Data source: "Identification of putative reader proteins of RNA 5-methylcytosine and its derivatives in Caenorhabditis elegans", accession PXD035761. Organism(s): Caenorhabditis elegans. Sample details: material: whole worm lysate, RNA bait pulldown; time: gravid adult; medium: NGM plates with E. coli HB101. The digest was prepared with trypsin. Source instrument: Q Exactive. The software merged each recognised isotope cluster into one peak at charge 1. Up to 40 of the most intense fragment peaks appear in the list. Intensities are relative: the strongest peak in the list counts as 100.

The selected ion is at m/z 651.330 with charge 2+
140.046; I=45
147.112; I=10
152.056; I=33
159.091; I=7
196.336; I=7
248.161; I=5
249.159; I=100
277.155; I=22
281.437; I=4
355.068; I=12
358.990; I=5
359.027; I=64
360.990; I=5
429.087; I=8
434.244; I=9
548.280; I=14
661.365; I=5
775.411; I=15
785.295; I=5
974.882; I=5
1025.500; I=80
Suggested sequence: YLSYNINWTK [99%]
PTMs: none
Calculated monoisotopic mass: 1300.6452 Da
Matched intensity: 58%
Bond coverage: 7 of 9
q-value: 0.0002
Order taken from the database: Y1-L2, S3-Y4
Assigned peaks:
  147.11 y_1
  159.09 W immonium
  248.16 y_2
  249.16 a_2
  277.16 b_2
  434.24 y_3
  548.28 y_4
  661.37 y_5
  775.41 y_6
  1025.50 y_8